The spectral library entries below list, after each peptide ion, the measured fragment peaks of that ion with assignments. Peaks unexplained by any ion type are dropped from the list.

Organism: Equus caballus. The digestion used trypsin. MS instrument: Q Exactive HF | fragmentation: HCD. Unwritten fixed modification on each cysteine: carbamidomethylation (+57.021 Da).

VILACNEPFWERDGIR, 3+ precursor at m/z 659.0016
120.081 100 Imm-F
133.043 21 Imm-C(cam)
158.093 18 y1-NH3
159.092 21 Imm-W
175.119 82 y1
185.165 84 a2
213.160 51 b2
345.225 69 y3
588.305 45 y9(2+)
709.843 20 y11(2+)
789.859 31 y12(2+)
825.375 56 y13(2+)
881.920 73 y14(2+)
931.482 20 y7
Confidence in the match: 0.99

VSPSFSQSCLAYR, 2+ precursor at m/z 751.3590
101.071 21 Imm-Q
120.081 56 Imm-F
136.076 30 Imm-Y
157.097 36 SP-CO internal
158.092 14 y1-NH3
159.113 17 a2
167.080 26 SP-H2O internal
169.097 11 b2-H2O
175.119 43 y1
185.092 59 SP internal
187.108 20 b2
207.113 14 SF-CO internal
216.098 13 SQ internal
235.106 12 SF internal
338.182 18 y2
353.182 14 b4-H2O
409.219 24 y3
522.305 13 y4
658.305 42 y11(2+)
682.331 24 y5
769.365 70 y6
880.403 11 y7-NH3
897.426 41 y7
984.454 100 y8
1131.524 63 y9
1218.551 64 y10
1315.614 26 y11
Confidence in the match: 0.99

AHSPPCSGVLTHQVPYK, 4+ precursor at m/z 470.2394
101.071 14 Imm-Q
110.072 25 Imm-H
129.102 100 y1-H2O
130.087 27 y1-NH3
133.043 28 Imm-C(cam)
136.076 42 Imm-Y
147.113 43 y1
209.104 17 b2
296.136 15 b3
310.177 13 y2
386.210 11 y6(2+)
393.187 24 b4
407.230 44 y3
436.735 12 y7(2+)
490.240 13 b5
493.277 11 y8(2+)
506.295 12 y4
771.417 14 y6
872.461 15 y7
Confidence in the match: 0.99